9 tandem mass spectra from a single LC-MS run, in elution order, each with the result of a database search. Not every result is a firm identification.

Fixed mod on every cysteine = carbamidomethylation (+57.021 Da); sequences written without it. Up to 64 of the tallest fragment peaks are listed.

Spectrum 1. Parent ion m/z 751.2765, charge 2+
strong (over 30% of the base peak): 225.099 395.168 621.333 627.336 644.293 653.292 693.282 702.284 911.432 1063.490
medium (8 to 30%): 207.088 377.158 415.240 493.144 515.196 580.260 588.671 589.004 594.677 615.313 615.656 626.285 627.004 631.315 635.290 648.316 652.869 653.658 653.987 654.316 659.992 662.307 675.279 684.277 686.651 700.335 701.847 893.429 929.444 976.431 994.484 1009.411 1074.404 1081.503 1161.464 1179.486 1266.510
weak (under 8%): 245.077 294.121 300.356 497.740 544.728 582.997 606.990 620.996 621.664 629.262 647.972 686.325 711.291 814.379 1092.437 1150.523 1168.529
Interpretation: HSST[Phospho]PNS[Phospho]SEFSR[Label:13C(6)] 75% or HSS[Phospho]TPNS[Phospho]SEFSR[Label:13C(6)] 15%
Localization is not certain.
Source protein: Protein SREK1IP1 (SREK1IP1, Q8N9Q2) | Residues: 143-154
Ions assigned (top candidate):
* 207.088 = b2-H2O+
* 225.099 = b2+
* 294.121 = b3-H2O+
* 395.168 = b4-H3PO4+
* 415.240 = y3+
* 493.144 = b4+
* 631.315 = y5+
* 700.335 = y6-H3PO4+
* 702.284 = parent-H3PO4++
* 814.379 = y7-H3PO4+
* 911.432 = y8-H3PO4+
* 1009.411 = y8+
* 1179.486 = y10-H3PO4+
* 1266.510 = y11-H3PO4+

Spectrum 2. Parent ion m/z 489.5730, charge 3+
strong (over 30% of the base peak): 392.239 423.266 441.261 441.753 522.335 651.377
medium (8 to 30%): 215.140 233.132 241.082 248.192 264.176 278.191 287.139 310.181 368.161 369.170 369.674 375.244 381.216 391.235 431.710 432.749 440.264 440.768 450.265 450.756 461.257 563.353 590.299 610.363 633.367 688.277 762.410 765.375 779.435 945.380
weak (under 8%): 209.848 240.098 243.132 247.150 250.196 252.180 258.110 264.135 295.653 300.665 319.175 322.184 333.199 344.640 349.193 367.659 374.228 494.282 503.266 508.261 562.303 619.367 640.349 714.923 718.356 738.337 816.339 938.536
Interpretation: TR[Label:13C(6)]S[Phospho]QEQEVLER[Label:13C(6)] 98%
Source protein: Apoptotic chromatin condensation inducer in the nucleus (ACIN1, Q9UKV3) | Residues: 326-336 | Stretches of unproven order: T1-R2, S3-E5, E10-R11
Ions assigned:
* 247.150 = b2-NH3+
* 264.176 = b2+
* 295.653 = b5-H3PO4++
* 310.181 = y2+
* 333.199 = b3-H3PO4+
* 344.640 = b5++
* 381.216 = y6-H2O++
* 423.266 = y3+
* 461.257 = b4-H3PO4+
* 522.335 = y4+
* 590.299 = b5-H3PO4+
* 633.367 = y5-H2O+
* 651.377 = y5+
* 688.277 = b5+
* 718.356 = b6-H3PO4+
* 762.410 = y6-NH3+
* 779.435 = y6+
* 816.339 = b6+
* 945.380 = b7+

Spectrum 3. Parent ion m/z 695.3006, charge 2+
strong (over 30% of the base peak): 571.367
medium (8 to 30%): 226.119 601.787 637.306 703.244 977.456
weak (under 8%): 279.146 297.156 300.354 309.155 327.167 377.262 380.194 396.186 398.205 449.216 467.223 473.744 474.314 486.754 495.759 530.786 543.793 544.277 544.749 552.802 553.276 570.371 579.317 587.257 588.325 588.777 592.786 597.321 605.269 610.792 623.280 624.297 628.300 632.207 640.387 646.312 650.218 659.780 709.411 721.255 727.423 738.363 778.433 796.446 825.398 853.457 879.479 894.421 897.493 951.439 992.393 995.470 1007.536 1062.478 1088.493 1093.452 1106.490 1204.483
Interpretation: APQTS[Phospho]SS[Phospho]PPPVR[Label:13C(6)] 98%
Source protein: Serine/arginine repetitive matrix protein 1 (SRRM1, Q8IYB3) | Residues: 690-701 | Stretches of unproven order: P2-Q3, P10-R12
Ions assigned:
* 226.119 = internal PQ
* 279.146 = b3-H2O+
* 297.156 = b3+
* 309.155 = internal PQT-H2O
* 327.167 = internal PQT
* 377.262 = y3+
* 380.194 = b4-H2O+
* 398.205 = b4+
* 467.223 = b5-H3PO4+
* 474.314 = y4+
* 571.367 = y5+
* 610.792 = y11-H3PO4++
* 640.387 = y6-H3PO4+
* 646.312 = parent-H3PO4++
* 659.780 = y11++
* 721.255 = b7-H3PO4+
* 727.423 = y7-H3PO4+
* 738.363 = y6+
* 825.398 = y7+
* 894.421 = y8-H3PO4+
* 992.393 = y8+
* 995.470 = y9-H3PO4+
* 1093.452 = y9+
* 1204.483 = y10-NH3+

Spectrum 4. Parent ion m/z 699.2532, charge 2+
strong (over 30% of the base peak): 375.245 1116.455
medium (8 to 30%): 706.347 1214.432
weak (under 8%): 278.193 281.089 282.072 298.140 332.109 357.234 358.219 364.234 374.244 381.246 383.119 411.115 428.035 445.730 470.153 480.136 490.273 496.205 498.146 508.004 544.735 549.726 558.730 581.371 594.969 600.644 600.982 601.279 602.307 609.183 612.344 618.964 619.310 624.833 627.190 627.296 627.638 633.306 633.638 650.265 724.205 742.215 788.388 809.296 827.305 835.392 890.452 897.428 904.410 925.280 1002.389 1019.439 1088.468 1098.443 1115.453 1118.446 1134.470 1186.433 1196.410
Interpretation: IS[Phospho]DS[Phospho]ESEDPPR[Label:13C(6)] 99%
Source protein: Protein IWS1 homolog (IWS1, Q96ST2) | Stretches of unproven order: I1-S2, P10-R11
Ions assigned:
* 278.193 = y2+
* 281.089 = b2+
* 298.140 = b3-H3PO4+
* 332.109 = internal SED
* 357.234 = y3-H2O+
* 358.219 = y3-NH3+
* 375.245 = y3+
* 490.273 = y4+
* 619.310 = y5+
* 650.265 = parent-H3PO4++
* 706.347 = y6+
* 835.392 = y7+
* 904.410 = y8-H3PO4+
* 925.280 = b8-H3PO4+
* 1002.389 = y8+
* 1019.439 = y9-H3PO4+
* 1186.433 = y10-H3PO4+

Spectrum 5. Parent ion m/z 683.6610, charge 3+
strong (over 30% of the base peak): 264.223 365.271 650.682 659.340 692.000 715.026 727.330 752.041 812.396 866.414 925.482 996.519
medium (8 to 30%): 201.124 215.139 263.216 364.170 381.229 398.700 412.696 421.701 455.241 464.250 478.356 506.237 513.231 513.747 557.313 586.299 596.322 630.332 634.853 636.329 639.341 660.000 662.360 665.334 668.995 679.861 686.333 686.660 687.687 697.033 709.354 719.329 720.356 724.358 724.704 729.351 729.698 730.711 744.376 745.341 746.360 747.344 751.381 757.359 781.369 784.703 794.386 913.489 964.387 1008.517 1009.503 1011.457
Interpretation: ENK[Label:2H(4)]GNDT[Phospho]PLALESTNTEK[Label:2H(4)] 90%
Source protein: E3 ubiquitin-protein ligase HUWE1 (HUWE1, Q7Z6Z7) | Residues: 1716-1733 | Stretches of unproven order: E1-L9, E12-S13, T14-N15, T16-K18
Ions assigned:
* 381.229 = y3+
* 421.701 = b8-H3PO4++
* 596.322 = y5+
* 727.330 = b13++
* 745.341 = b7-H3PO4+
* 794.386 = y7-H2O+
* 812.396 = y7+
* 925.482 = y8+
* 996.519 = y9+

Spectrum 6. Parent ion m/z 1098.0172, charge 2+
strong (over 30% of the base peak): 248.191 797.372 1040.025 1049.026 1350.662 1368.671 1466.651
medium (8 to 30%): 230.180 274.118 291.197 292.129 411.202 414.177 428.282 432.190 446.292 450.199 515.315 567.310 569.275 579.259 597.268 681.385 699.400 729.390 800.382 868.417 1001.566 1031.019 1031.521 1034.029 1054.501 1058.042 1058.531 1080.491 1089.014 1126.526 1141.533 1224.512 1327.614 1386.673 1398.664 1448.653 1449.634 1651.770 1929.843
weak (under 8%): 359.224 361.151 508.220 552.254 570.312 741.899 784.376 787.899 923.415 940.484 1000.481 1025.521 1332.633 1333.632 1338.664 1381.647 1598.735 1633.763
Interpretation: FSGFSAK[Label:2H(4)]PNNSGEAPSS[Phospho]PTPK[Label:2H(4)] 85%
Source protein: DNA ligase 3 (LIG3, P49916) | Residues: 226-246 | Stretches of unproven order: F1-G3, F4-A6, P8-N9, N10-E13, P15-S17, P18-T19, P20-K21
Ions assigned:
* 230.180 = y2-H2O+
* 248.191 = y2+
* 274.118 = b3-H2O+
* 291.197 = internal SAK[Label:2H(4)]
* 292.129 = b3+
* 428.282 = y4-H2O+
* 446.292 = y4+
* 508.220 = b5-H2O+
* 515.315 = y5-H3PO4+
* 569.275 = a6+
* 579.259 = b6-H2O+
* 597.268 = b6+
* 699.400 = y7-H3PO4+
* 729.390 = b7+
* 797.372 = y7+
* 868.417 = y8+
* 940.484 = b9+
* 1049.026 = parent-H3PO4++
* 1089.014 = parent-H2O++
* 1327.614 = b13+
* 1368.671 = y14-H3PO4+
* 1381.647 = b14-NH3+
* 1398.664 = b14+
* 1448.653 = y14-H2O+
* 1449.634 = y14-NH3+
* 1466.651 = y14+
* 1651.770 = b17-H3PO4+
* 1929.843 = b19-H2O+

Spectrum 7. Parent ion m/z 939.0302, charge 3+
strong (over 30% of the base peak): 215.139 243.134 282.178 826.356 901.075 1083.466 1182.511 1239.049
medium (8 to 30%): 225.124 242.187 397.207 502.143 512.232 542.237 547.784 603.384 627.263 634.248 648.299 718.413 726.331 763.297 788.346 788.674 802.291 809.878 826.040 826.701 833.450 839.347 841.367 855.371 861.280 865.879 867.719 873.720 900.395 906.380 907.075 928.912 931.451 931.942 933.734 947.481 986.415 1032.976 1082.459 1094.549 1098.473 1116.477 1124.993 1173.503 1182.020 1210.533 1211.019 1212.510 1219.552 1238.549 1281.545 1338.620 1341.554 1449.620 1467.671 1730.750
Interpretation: KLS[Phospho]S[Phospho]SS[Phospho]EPYEEDEFNDDQSIKK 25% or KLSS[Phospho]S[Phospho]S[Phospho]EPYEEDEFNDDQSIKK 20% or KLS[Phospho]SS[Phospho]S[Phospho]EPYEEDEFNDDQSIKK 20% or KLS[Phospho]S[Phospho]S[Phospho]SEPYEEDEFNDDQSIKK 15%
Localization is not certain.
Source protein: SWI/SNF-related matrix-associated actin-dependent regulator of chromatin subfamily A containing DEAD/H box 1 (SMARCAD1, Q9H4L7) | Residues: 209-230
Ions assigned (top candidate):
* 242.187 = b2+
* 547.784 = y9++
* 603.384 = y5+
* 718.413 = y6+
* 833.450 = y7+
* 861.280 = b13++
* 906.380 = parent-H3PO4+++
* 928.912 = y15++
* 947.481 = y8+
* 1094.549 = y9+
* 1338.620 = y11+
* 1467.671 = y12+

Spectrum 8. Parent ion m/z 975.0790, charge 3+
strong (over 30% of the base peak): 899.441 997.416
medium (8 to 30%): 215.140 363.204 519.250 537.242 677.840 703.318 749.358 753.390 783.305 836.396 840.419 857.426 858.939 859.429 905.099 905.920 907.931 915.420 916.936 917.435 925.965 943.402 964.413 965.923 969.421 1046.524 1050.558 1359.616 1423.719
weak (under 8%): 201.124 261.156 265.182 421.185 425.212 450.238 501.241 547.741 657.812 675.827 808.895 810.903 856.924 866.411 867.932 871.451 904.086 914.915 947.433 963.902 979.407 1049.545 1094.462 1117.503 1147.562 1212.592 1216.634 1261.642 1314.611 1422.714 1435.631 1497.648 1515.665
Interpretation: GGPTSHPS[Phospho]PVPPPASS[Phospho]PS[Phospho]PLSGSALCGGK 75% or GGPTSHPS[Phospho]PVPPPAS[Phospho]SPS[Phospho]PLSGSALCGGK 10%
Localization is not certain.
Source protein: Transcription initiation factor TFIID subunit 6 (TAF6, P49848) | Residues: 619-647
Ions assigned (top candidate):
* 261.156 = y3+
* 363.204 = internal PPPA
* 421.185 = y4+
* 450.238 = internal PPPAS
* 537.242 = b6+
* 547.741 = b11++
* 703.318 = b8-H3PO4+
* 749.358 = y8+
* 836.396 = y9+
* 899.441 = b10-H3PO4+
* 914.915 = y19-H3PO4++
* 915.420 = y19-H3PO4++ isotope
* 963.902 = y19++
* 969.421 = a10+
* 979.407 = b10-H2O+
* 997.416 = b10+
* 1046.524 = y11+
* 1094.462 = b11+
* 1212.592 = y13-H3PO4+
* 1261.642 = b14-H3PO4+
* 1359.616 = b14+
* 1515.665 = b16-H3PO4+

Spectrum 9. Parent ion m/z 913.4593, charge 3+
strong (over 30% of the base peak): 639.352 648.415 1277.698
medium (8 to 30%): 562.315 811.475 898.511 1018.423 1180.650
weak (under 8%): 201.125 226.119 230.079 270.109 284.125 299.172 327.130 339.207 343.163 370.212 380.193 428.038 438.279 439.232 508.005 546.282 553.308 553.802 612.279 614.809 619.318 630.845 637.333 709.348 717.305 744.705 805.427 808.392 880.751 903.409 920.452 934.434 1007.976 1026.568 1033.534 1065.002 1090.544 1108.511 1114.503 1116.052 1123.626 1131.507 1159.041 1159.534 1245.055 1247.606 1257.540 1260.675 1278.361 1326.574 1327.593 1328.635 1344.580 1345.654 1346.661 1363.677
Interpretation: ANLAS[Phospho]PTPADIGSSVPGPQSYPIVTGR[Label:13C(6)] 80% or ANLASPT[Phospho]PADIGSSVPGPQSYPIVTGR[Label:13C(6)] 20%
Localization is not certain.
Source protein: Paired box protein Pax-5 (PAX5, Q02548) | Residues: 279-305
Ions assigned (top candidate):
* 201.125 = internal VT
* 226.119 = internal PQ
* 284.125 = internal PAD
* 299.172 = b3+
* 339.207 = y3+
* 370.212 = b4+
* 380.193 = internal PGPQ
* 438.279 = y4+
* 439.232 = b5-H3PO4+
* 553.308 = y10-H2O++
* 553.802 = y10-NH3++
* 562.315 = y10++
* 630.845 = y12-NH3++
* 637.333 = b7-H3PO4+
* 639.352 = y12++
* 648.415 = y6+
* 717.305 = b7-H2O+
* 805.427 = b9-H3PO4+
* 811.475 = y7+
* 898.511 = y8+
* 903.409 = b9+
* 920.452 = b10-H3PO4+
* 1018.423 = b10+
* 1026.568 = y9+
* 1033.534 = b11-H3PO4+
* 1090.544 = b12-H3PO4+
* 1114.503 = b11-NH3+
* 1123.626 = y10+
* 1131.507 = b11+
* 1180.650 = y11+
* 1257.540 = b13-H2O+
* 1260.675 = y12-NH3+
* 1277.698 = y12+
* 1344.580 = b14-H2O+
* 1363.677 = b15-H3PO4+

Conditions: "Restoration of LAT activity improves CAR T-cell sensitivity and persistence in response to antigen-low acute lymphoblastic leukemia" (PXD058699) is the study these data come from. Taxonomy: Homo sapiens. Experimental condition: strain: Jurkat (CD22BBz CAR clone) co-incubated with NALM6; material: cells; time: 15 min co-incubation; extract: phosphopeptides (TiO2 and Fe-NTA enrichment); fraction: high pH fraction 6. Digestion of the proteins employed trypsin. The instrument was Q Exactive HF-X, and the fragmentation method was HCD.